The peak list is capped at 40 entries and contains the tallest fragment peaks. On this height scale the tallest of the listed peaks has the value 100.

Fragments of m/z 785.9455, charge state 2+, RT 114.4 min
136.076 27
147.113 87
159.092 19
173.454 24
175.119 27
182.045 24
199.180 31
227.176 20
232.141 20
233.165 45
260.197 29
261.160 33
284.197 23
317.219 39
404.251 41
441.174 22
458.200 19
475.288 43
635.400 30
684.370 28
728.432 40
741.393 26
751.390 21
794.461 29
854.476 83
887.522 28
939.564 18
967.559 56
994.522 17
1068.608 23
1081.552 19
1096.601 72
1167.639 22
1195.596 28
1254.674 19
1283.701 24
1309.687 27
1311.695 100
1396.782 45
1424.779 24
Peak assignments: 147.11: y1+ +K | 260.20: y2+ +I | 317.22: y3+ +G | 404.25: y4+ +S | 475.29: y5+ +A | 887.52: y9+ | 635.40: y12++ +RII | 728.43: y14++ +AD | 458.20: b4+ | 684.37: b6+ +II | 741.39: b7+ +G | 854.48: b8+ +L | 967.56: b9+ +L | 1096.60: b10+ +E | 1167.64: b11+ +A | 1254.67: b12+ +S | 1311.70: b13+ +G | 1424.78: b14+ +I | 441.17: b4-NH3+ | 939.56: a9+ | 1068.61: a10+ | 1283.70: a13+ | 1396.78: a14+ | 199.18: int. II-CO | 227.18: int. II | 284.20: int. IIG
Top candidate: DADRIIGLLEASGIK (confidence 0.99)
Modifications: none | Elemental formula: C68H119N19O23 | Calculated monoisotopic mass: 1569.8726 Da | Explained intensity: 73% | Source protein: Septum site-determining protein MinD (minD, D5RC51) | Residues: 152-166 | Species: Fusobacterium nucleatum | Neutral mass: 1569.876 Da | Order not fixed by the main ion series: A2-D3

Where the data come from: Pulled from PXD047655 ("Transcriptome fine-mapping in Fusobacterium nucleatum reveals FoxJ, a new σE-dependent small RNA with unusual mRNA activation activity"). Sample species: Fusobacterium nucleatum subsp. nucleatum ATCC 23726. Cleaved with trypsin. The instrument was Orbitrap Fusion, and the fragmentation method was HCD.